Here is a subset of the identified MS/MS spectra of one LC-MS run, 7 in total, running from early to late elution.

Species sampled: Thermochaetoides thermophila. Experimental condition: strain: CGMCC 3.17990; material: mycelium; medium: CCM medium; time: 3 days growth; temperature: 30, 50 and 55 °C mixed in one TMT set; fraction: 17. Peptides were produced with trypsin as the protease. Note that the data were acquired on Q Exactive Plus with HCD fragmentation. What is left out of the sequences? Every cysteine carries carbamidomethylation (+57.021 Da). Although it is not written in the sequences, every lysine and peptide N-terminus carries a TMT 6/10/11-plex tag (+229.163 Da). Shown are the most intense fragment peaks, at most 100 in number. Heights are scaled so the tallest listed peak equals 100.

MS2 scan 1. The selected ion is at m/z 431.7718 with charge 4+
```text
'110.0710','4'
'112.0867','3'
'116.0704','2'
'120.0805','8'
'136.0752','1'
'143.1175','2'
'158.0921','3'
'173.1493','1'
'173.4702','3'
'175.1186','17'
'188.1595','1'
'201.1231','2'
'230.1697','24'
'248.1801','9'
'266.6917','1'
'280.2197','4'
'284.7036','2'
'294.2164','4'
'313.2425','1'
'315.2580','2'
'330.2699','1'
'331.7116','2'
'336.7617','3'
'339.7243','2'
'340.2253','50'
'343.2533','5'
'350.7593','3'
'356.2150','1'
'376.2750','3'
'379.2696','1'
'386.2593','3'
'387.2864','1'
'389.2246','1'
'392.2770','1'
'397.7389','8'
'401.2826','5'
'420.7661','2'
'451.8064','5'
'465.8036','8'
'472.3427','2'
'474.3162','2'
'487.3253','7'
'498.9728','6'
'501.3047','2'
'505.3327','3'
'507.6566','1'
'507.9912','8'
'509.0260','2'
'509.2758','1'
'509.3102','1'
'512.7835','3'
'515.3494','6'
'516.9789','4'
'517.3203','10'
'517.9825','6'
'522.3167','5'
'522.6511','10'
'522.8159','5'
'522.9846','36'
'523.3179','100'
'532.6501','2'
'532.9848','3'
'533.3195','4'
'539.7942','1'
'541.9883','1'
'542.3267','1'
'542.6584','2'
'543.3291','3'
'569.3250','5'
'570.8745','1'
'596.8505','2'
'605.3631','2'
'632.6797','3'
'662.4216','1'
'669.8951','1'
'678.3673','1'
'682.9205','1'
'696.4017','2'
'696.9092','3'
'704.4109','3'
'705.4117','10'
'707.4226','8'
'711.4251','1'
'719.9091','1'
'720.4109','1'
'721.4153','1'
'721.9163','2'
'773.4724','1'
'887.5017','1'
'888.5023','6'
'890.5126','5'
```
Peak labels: [(112.0867, "imm(R-NH3)"), (120.0805, "imm(F)"), (158.0921, "y1-NH3"), (175.1186, "y1"), (230.1697, "cleaved tag"), (266.6917, "y2^2"), (294.2164, "b1^2"), (331.7116, "y3-NH3^2"), (340.2253, "y3^2"), (350.7593, "b2^2"), (389.2246, "y4-NH3^2"), (392.2770, "b3-H2O^2"), (397.7389, "y4^2"), (401.2826, "b3^2"), (465.8036, "b4^2"), (505.3327, "internal FK"), (512.7835, "y6^2"), (515.3494, "y2-NH3"), (517.3203, "b7^3"), (523.3179, "b5^2"), (569.3250, "y7^2"), (596.8505, "b6^2"), (662.4216, "y3-NH3")]
Call: KLTEDFKR (99%)
Protein match: Uncharacterized protein (CTHT_0026480, G0S6J9)

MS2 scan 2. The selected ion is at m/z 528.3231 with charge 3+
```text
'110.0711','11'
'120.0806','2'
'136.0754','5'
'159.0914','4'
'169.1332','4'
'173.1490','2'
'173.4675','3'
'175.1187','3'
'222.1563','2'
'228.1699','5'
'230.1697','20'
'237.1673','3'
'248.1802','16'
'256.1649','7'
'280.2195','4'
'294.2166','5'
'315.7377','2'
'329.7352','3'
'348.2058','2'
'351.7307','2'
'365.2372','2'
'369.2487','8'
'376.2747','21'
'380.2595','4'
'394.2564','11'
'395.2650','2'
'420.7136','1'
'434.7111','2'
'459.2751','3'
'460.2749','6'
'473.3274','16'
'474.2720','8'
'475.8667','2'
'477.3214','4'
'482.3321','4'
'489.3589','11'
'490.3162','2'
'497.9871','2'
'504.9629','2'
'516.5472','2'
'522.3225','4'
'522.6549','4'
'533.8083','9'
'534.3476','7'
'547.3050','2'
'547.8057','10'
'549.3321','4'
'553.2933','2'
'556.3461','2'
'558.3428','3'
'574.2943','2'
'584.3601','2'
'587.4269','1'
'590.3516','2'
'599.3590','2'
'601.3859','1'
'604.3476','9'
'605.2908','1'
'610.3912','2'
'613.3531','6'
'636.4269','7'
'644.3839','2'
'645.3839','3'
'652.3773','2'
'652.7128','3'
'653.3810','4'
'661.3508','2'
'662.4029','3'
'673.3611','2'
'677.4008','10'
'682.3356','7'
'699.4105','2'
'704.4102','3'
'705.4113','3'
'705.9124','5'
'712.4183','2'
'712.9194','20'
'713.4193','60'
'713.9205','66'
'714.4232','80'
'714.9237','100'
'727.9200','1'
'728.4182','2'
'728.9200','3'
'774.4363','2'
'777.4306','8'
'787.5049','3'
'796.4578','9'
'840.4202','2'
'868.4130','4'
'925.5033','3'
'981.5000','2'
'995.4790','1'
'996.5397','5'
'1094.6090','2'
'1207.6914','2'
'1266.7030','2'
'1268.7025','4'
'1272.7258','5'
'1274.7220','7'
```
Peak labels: [(120.0806, "imm(F)"), (230.1697, "cleaved tag"), (294.2166, "b1^2"), (329.7352, "b2^2"), (376.2747, "y1"), (394.2564, "b3^2"), (474.2720, "b4^2"), (489.3589, "y2"), (522.3225, "precursor-H2O^3"), (522.6549, "precursor-H2O^3+i"), (547.8057, "b5^2"), (587.4269, "b1"), (604.3476, "b6^2"), (636.4269, "y3"), (787.5049, "b3"), (796.4578, "y4"), (925.5033, "y5"), (996.5397, "y6"), (1094.6090, "b5"), (1207.6914, "b6")]
Call: KAECFLK (99%)
Protein match: Vacuolar protein sorting/targeting protein 10 (CTHT_0009300, G0S0A2)

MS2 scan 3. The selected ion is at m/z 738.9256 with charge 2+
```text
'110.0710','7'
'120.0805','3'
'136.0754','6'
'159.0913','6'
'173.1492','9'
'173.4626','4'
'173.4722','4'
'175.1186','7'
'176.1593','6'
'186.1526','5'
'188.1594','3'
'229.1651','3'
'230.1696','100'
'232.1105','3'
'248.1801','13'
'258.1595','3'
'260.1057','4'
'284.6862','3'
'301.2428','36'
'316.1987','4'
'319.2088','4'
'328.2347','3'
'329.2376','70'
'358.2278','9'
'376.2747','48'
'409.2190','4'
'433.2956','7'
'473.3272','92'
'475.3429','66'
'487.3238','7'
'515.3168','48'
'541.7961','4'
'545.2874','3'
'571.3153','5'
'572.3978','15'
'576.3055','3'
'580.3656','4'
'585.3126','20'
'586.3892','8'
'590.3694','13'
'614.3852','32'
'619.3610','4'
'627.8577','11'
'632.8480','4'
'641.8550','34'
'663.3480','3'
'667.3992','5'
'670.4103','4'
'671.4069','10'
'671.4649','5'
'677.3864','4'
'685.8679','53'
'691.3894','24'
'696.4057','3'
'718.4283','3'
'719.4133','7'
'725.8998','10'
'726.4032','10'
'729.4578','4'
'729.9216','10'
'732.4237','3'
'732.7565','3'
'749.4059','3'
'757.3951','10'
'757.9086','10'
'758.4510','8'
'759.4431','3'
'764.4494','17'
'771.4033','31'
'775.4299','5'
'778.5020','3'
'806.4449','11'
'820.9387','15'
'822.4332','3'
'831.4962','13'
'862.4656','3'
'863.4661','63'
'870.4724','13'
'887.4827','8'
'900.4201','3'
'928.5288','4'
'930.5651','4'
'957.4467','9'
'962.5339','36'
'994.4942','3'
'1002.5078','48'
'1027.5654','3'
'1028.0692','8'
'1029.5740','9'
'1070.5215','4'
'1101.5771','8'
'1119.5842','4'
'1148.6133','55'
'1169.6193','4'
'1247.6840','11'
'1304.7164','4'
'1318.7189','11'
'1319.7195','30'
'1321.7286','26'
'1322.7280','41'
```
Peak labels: [(159.0913, "imm(W)"), (230.1696, "cleaved tag"), (301.2428, "a1"), (329.2376, "b1"), (376.2747, "y1"), (475.3429, "y2"), (487.3238, "a2"), (515.3168, "b2"), (586.3892, "a3"), (590.3694, "y3"), (614.3852, "b3"), (671.4069, "b4"), (719.4133, "y4"), (729.9216, "precursor-H2O^2"), (806.4449, "y5"), (863.4661, "y6"), (887.4827, "b6"), (962.5339, "y7"), (1002.5078, "b7"), (1101.5771, "b8"), (1148.6133, "y8")]
Call: VWVGSEDVK (99%)
Protein match: Ribosomal RNA-processing protein 40 (CTHT_0008000, G0RZX8)

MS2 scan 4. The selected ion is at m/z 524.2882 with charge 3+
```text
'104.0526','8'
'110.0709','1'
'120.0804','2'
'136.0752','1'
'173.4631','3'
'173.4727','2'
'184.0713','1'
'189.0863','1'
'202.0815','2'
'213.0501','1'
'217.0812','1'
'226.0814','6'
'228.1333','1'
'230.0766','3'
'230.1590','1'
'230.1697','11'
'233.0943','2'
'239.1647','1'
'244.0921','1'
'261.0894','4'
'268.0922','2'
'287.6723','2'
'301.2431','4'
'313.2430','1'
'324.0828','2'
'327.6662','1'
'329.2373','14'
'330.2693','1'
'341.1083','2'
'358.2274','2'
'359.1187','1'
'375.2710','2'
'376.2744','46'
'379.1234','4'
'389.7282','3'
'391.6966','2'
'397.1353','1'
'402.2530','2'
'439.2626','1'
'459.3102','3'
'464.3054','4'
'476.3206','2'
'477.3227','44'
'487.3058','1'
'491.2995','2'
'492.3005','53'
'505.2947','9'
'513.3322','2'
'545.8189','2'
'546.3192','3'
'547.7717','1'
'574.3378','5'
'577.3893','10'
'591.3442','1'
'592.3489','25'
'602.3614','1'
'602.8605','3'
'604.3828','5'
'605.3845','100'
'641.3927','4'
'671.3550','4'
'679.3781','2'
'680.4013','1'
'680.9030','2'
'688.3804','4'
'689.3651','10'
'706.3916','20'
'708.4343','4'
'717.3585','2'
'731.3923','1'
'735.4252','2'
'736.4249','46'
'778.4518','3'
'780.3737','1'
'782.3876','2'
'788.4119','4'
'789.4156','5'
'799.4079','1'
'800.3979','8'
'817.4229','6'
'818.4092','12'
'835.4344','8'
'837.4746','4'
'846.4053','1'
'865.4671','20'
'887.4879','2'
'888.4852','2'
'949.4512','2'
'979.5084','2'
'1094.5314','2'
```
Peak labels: [(104.0526, "imm(M)"), (136.0752, "imm(Y)"), (189.0863, "internal DT-CO"), (202.0815, "internal ND-CO"), (217.0812, "internal DT"), (226.0814, "internal EN-H2O"), (230.0766, "internal ND"), (230.1590, "y2-H2O^2"), (230.1697, "cleaved tag"), (233.0943, "internal ME-CO"), (239.1647, "y2^2"), (244.0921, "internal EN"), (261.0894, "internal ME"), (287.6723, "y3-H2O^2"), (301.2431, "a1"), (329.2373, "b1"), (341.1083, "internal END-H2O"), (359.1187, "internal END"), (376.2744, "y1"), (459.3102, "y2-H2O"), (464.3054, "a2"), (477.3227, "y2"), (492.3005, "b2"), (574.3378, "y3-H2O"), (577.3893, "a3"), (592.3489, "y3"), (605.3845, "b3"), (688.3804, "y4-H2O"), (689.3651, "y4-NH3"), (706.3916, "y4"), (708.4343, "a4"), (736.4249, "b4"), (817.4229, "y5-H2O"), (818.4092, "y5-NH3"), (835.4344, "y5"), (837.4746, "a5"), (865.4671, "b5"), (949.4512, "y6-NH3"), (979.5084, "b6"), (1094.5314, "b7")]
Call: VYLMENDTK (99%)
Protein match: Glucanase (CTHT_0031000, G0S477)
Another precursor seems to contribute: AGFPEGVINVVHGAHK/4 at m/z 523.30, with b2 358.2274, b3 505.2947, y2 513.3322, y4 641.3927, b5 731.3923, y5 778.4518, b6 788.4119

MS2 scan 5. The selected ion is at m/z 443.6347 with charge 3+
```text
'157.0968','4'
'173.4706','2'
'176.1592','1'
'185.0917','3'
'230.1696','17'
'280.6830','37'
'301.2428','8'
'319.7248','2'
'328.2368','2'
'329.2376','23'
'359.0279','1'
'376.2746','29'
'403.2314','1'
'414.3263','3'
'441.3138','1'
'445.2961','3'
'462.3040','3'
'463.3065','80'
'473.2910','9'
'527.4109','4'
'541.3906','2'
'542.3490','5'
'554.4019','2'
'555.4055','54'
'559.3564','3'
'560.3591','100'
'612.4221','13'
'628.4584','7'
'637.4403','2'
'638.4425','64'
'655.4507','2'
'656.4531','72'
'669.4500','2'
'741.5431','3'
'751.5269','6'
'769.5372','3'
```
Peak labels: [(157.0968, "internal PS-CO"), (185.0917, "internal PS"), (230.1696, "cleaved tag"), (280.6830, "y3^2"), (301.2428, "a1"), (329.2376, "b1"), (376.2746, "y1"), (414.3263, "a2"), (445.2961, "y2-H2O"), (463.3065, "y2"), (527.4109, "a3"), (542.3490, "y3-H2O"), (555.4055, "b3"), (560.3591, "y3"), (628.4584, "a4"), (638.4425, "b4-H2O"), (656.4531, "b4"), (741.5431, "a5"), (751.5269, "b5-H2O"), (769.5372, "b5")]
Call: VLLTIPSK (99%)
Protein match: Ysc84 actin-binding domain-containing protein (CTHT_0020290, G0S3A4)

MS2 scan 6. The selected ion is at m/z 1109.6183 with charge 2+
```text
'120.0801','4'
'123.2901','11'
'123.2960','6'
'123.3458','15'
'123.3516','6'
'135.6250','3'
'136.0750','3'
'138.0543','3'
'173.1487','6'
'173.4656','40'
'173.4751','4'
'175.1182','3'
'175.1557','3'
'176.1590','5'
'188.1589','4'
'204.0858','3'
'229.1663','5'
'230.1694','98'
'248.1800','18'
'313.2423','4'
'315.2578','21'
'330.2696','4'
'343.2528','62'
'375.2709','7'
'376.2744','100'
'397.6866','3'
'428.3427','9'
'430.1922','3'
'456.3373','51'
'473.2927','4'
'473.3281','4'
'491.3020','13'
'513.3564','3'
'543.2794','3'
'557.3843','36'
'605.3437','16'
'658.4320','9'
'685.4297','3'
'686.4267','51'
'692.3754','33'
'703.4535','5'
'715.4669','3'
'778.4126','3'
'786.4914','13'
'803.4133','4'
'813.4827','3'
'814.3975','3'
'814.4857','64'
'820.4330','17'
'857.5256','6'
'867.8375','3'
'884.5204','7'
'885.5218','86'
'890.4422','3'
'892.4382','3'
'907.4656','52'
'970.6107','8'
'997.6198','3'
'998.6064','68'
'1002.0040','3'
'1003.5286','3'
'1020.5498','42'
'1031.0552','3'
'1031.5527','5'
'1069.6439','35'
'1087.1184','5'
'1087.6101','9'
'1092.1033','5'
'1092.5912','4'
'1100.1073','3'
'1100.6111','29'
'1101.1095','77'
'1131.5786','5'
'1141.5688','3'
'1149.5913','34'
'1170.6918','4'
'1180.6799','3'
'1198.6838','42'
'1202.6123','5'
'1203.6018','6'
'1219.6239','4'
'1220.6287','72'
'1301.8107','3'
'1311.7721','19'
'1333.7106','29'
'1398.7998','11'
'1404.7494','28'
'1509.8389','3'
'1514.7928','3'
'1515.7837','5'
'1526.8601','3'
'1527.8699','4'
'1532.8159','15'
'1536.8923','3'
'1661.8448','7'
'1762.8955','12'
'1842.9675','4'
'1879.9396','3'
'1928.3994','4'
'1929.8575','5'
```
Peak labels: [(230.1694, "cleaved tag"), (315.2578, "a1"), (343.2528, "b1"), (376.2744, "y1"), (428.3427, "a2"), (430.1922, "internal TEQA"), (456.3373, "b2"), (473.2927, "y2-H2O"), (491.3020, "y2"), (557.3843, "b3"), (605.3437, "y3"), (658.4320, "a4"), (686.4267, "b4"), (692.3754, "y4"), (786.4914, "a5"), (803.4133, "y5-NH3"), (814.4857, "b5"), (820.4330, "y5"), (857.5256, "a6"), (885.5218, "b6"), (890.4422, "y6-NH3"), (907.4656, "y6"), (970.6107, "a7"), (998.6064, "b7"), (1003.5286, "y7-NH3"), (1020.5498, "y7"), (1069.6439, "b8"), (1100.6111, "precursor-H2O^2"), (1101.1095, "precursor-NH3^2"), (1131.5786, "y8-H2O"), (1149.5913, "y8"), (1170.6918, "a9"), (1180.6799, "b9-H2O"), (1198.6838, "b9"), (1202.6123, "y9-H2O"), (1203.6018, "y9-NH3"), (1220.6287, "y9"), (1311.7721, "b10"), (1333.7106, "y10"), (1398.7998, "b11"), (1404.7494, "y11"), (1509.8389, "b12-NH3"), (1514.7928, "y12-H2O"), (1515.7837, "y12-NH3"), (1526.8601, "b12"), (1527.8699, "b12+i"), (1532.8159, "y12"), (1661.8448, "y13"), (1762.8955, "y14"), (1842.9675, "b15")]
Call: LLTEQAIAELSQSNDK (99%)
Protein match: Centromere-binding protein 1-like protein (CTHT_0025780, G0S678)

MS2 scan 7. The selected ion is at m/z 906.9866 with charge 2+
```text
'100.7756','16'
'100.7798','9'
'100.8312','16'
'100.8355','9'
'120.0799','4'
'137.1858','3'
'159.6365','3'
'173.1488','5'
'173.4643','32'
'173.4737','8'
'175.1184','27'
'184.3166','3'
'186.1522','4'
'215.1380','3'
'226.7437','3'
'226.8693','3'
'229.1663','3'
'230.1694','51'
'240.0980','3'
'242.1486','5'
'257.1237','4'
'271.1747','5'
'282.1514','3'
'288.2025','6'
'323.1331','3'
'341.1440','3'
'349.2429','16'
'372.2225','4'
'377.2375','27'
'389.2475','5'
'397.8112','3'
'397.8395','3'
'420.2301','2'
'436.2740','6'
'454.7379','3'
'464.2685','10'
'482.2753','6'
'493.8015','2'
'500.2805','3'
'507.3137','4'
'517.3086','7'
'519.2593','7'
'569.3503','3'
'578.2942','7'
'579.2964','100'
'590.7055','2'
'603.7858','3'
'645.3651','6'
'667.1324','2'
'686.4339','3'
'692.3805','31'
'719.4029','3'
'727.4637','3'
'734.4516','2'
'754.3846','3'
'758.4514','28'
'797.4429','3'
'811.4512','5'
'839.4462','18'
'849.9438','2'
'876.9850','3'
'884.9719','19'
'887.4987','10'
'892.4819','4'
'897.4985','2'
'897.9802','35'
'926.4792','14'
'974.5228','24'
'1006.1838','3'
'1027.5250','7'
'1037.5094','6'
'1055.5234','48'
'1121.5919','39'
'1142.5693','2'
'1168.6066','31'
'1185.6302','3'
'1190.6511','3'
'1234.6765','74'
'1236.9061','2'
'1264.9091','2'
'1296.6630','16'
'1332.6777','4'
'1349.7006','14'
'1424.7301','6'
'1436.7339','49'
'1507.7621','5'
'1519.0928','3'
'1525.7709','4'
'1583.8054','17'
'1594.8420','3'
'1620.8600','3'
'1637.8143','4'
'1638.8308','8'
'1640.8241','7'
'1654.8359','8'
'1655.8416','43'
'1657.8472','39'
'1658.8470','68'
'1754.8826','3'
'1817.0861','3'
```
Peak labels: [(120.0799, "imm(F)"), (175.1184, "y1"), (215.1380, "internal TL"), (230.1694, "cleaved tag"), (242.1486, "internal LQ"), (257.1237, "internal QQ"), (271.1747, "y2-NH3"), (288.2025, "y2"), (349.2429, "a1"), (372.2225, "y3-NH3"), (377.2375, "b1"), (389.2475, "y3"), (436.2740, "a2"), (464.2685, "b2"), (500.2805, "y4-NH3"), (517.3086, "y4"), (579.2964, "b3"), (645.3651, "y5"), (692.3805, "b4"), (758.4514, "y6"), (811.4512, "a5"), (839.4462, "b5"), (887.4987, "y7"), (897.9802, "precursor-H2O^2"), (926.4792, "b6"), (974.5228, "y8"), (1027.5250, "a7"), (1037.5094, "b7-H2O"), (1055.5234, "b7"), (1121.5919, "y9"), (1168.6066, "b8"), (1234.6765, "y10"), (1296.6630, "b9"), (1332.6777, "y11-NH3"), (1349.7006, "y11"), (1424.7301, "b10"), (1436.7339, "y12"), (1507.7621, "b11-H2O"), (1525.7709, "b11")]
Call: FSDIFSELQQTLR (99%)
Protein match: Phospho-2-dehydro-3-deoxyheptonate aldolase (CTHT_0058840, G0SCY7)